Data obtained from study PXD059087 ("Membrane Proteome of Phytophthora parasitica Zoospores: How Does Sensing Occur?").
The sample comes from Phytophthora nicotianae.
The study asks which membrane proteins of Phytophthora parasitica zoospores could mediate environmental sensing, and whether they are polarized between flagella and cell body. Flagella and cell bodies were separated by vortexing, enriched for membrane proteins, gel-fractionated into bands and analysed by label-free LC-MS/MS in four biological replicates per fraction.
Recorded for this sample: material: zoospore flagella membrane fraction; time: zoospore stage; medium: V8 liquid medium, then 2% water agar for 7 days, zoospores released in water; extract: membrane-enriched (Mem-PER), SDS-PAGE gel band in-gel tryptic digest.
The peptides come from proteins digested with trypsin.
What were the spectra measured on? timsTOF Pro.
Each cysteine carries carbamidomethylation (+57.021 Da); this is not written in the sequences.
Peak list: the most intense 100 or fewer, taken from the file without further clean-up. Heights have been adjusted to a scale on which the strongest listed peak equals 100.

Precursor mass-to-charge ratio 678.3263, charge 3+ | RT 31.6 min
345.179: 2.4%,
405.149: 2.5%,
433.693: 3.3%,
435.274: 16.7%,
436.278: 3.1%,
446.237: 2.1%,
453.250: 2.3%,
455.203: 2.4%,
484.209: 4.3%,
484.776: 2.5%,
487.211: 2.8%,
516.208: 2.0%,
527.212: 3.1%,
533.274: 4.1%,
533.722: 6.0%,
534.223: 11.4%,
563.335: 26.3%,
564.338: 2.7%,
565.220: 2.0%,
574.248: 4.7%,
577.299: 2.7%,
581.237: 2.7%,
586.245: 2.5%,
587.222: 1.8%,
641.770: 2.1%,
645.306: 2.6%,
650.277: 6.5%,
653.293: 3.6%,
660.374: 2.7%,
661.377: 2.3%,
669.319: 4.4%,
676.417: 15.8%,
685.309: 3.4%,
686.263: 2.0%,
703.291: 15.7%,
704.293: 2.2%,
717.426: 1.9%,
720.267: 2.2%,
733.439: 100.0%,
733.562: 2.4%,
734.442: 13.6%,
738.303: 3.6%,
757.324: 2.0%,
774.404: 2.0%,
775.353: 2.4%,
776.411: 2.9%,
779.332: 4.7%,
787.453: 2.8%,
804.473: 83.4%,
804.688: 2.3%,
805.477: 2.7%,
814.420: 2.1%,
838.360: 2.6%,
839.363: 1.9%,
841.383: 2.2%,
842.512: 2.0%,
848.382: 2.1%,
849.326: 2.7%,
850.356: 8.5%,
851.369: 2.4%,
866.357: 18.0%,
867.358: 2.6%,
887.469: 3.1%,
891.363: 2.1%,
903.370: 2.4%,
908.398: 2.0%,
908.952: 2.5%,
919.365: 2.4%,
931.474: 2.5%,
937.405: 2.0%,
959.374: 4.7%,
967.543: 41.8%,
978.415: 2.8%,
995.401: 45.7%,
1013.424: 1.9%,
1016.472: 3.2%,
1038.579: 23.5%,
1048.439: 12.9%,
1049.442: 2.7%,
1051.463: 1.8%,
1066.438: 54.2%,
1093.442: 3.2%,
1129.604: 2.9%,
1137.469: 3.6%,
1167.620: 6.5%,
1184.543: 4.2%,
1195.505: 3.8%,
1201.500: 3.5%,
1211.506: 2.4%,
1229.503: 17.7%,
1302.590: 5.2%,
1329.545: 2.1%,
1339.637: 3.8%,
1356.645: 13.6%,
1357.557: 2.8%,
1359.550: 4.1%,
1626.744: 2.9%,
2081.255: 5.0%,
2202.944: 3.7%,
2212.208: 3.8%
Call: SEKNDEYEAYAGLQLFR
Assignment confidence: almost certain, 99%
PTMs: none
Molecular formula: C90H133N23O31
Theoretical neutral mass: 2031.9538 Da
Error: +1.6 ppm
Explained intensity: 69%
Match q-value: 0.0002
Measured neutral mass: 2031.957 Da
Order not fixed by the main ion series: S1-E2, N4-D5, L15-R17
Matched peaks:
m/z 345.179: b3
m/z 435.274: y3
m/z 436.278: y3 iso1
m/z 533.722: b9^2+
m/z 563.335: y4
m/z 564.338: y4 iso1
m/z 574.248: b5
m/z 641.770: b11-18^2+
m/z 676.417: y5
m/z 686.263: b6-17
m/z 703.291: b6
m/z 704.293: b6 iso1
m/z 733.439: y6
m/z 734.442: y6 iso1
m/z 787.453: y7-17
m/z 804.473: y7
m/z 805.477: y7 iso1
m/z 838.360: a7
m/z 839.363: a7 iso1
m/z 849.326: b7-17
m/z 866.357: b7
m/z 867.358: b7 iso1
m/z 908.952: y15^2+
m/z 967.543: y8
m/z 995.401: b8
m/z 1038.579: y9
m/z 1066.438: b9
m/z 1167.620: y10
m/z 1201.500: a10
m/z 1229.503: b10
m/z 1357.557: b12